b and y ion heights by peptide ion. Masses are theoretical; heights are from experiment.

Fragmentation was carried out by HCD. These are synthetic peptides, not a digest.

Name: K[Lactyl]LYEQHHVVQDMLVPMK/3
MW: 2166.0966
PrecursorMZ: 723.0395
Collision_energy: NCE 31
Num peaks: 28
147.113 86 y1+
278.153 14 y2+
294.183 8 y5++
314.207 29 b2+
367.690 3 b5++
375.206 100 y3+
417.217 4 y7++
474.274 14 y4+
504.749 24 b7++
554.283 13 b8++
587.359 2 y5+
648.844 10 y11++
667.846 10 b10++
718.399 5 y6+
725.360 32 b11++
790.880 33 b12++
833.426 2 y7+
845.924 4 y14++
847.422 28 b13++
871.431 11 b6+
927.456 10 y15++
961.485 15 y8+
983.997 3 y16++
1008.490 2 b7+
1060.553 21 y9+
1107.558 5 b8+
1206.627 2 b9+
1296.680 4 y11+

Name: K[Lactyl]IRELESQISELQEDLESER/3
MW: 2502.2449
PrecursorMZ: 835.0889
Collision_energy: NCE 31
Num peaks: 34
175.119 100 y1+
304.162 25 y2+
314.207 63 b2+
391.194 31 y3+
421.243 18 b6++
439.199 21 y7++
464.759 7 b7++
503.228 15 y8++
520.236 36 y4+
528.788 27 b8++
585.330 32 b9++
599.351 3 b4+
628.846 35 b10++
633.320 14 y5+
693.367 3 b11++
712.435 2 b5+
724.349 5 y12++
748.347 30 y6+
788.378 2 y13++
841.478 33 b6+
877.390 28 y7+
928.510 7 b7+
952.958 7 y16++
1005.448 37 y8+
1056.568 43 b8+
1118.532 29 y9+
1169.652 14 b9+
1247.575 11 y10+
1256.684 45 b10+
1334.607 16 y11+
1385.727 15 b11+
1447.691 7 y12+
1498.811 9 b12+
1626.870 5 b13+

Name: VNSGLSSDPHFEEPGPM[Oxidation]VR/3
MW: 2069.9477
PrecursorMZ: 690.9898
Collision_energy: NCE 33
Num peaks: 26
175.119 25 y1+
214.119 52 b2+
274.187 7 y2+
288.152 2 y5++
301.151 8 b3+
336.679 4 y6++
358.172 7 b4+
518.276 3 y4+
575.297 5 y5+
607.785 32 y10++
656.311 100 y11++
672.350 69 y6+
713.825 2 y12++
757.341 5 y13++
760.347 3 b8+
800.857 29 y14++
857.399 9 y15++
857.400 9 b9+
885.909 17 y16++
899.391 9 b17++
929.425 26 y17++
930.435 45 y8+
986.447 5 y18++
1077.503 56 y9+
1214.562 6 y10+
1311.615 17 y11+

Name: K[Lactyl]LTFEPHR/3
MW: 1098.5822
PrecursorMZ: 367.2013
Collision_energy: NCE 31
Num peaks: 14
156.593 1 y2++
175.119 98 y1+
205.119 36 y3++
312.178 29 y2+
314.207 23 b2+
343.174 13 y5++
393.698 14 y6++
409.231 100 y3+
415.255 23 b3+
538.273 14 y4+
562.324 9 b4+
685.342 11 y5+
691.366 2 b5+
786.389 7 y6+

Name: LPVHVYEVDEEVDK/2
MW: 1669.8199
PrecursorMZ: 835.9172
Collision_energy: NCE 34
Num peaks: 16
147.113 100 y1+
211.144 41 b2+
262.140 41 y2+
310.213 18 b3+
361.208 21 y3+
417.198 15 y7++
447.271 23 b4+
490.251 19 y4+
546.340 28 b5+
681.315 25 y11++
962.431 23 y8+
1052.541 24 b9+
1125.495 65 y9+
1224.563 35 y10+
1361.622 35 y11+
1460.690 15 y12+

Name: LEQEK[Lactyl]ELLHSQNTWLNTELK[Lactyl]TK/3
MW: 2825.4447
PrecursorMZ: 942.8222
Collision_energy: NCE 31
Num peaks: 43
147.113 5 y1+
243.134 16 b2+
248.160 11 y2+
371.193 9 b3+
415.201 1 b6++
448.277 13 y3+
500.235 3 b4+
528.285 1 b8++
561.361 10 y4+
602.832 1 y9++
640.330 3 b10++
653.356 1 y10++
690.403 5 y5+
700.351 3 b5+
704.359 4 b11++
761.381 1 b12++
791.451 4 y6+
811.905 2 b13++
829.394 3 b6+
886.452 4 y14++
905.494 21 y7+
942.478 100 b7+
942.994 12 y15++
999.536 5 y16++
1018.578 23 y8+
1055.562 4 b8+
1064.058 2 y17++
1164.116 8 y18++
1190.095 1 b19++
1192.621 2 b9+
1204.657 6 y9+
1228.637 1 y19++
1279.653 1 b10+
1292.666 2 y20++
1305.705 4 y10+
1407.711 3 b11+
1419.748 3 y11+
1521.754 1 b12+
1547.806 1 y12+
1622.802 2 b13+
1634.838 2 y13+
1771.897 1 y14+
1808.881 1 b14+

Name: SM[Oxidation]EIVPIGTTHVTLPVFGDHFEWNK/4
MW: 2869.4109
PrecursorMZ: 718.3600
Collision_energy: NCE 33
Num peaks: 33
147.113 25 y1+
235.075 86 b2+
261.156 23 y2+
364.117 100 b3+
430.706 12 y6++
447.235 17 y3+
477.201 39 b4+
516.730 7 y8++
576.270 18 b5+
576.278 18 y4+
590.265 21 y9++
639.799 5 y10++
688.325 65 y11++
695.678 10 y18+++
723.346 17 y5+
744.867 8 y12++
765.721 61 b21+++
765.723 61 y20+++
795.391 7 y13++
798.746 12 y21+++
844.925 10 y14++
860.405 27 y6+
913.455 15 y15++
963.979 5 y16++
1032.453 31 y8+
1043.013 17 y18++
1148.078 38 b21++
1148.081 38 y20++
1179.522 48 y9+
1278.590 10 y10+
1375.643 65 y11+
1488.727 7 y12+
1589.775 17 y13+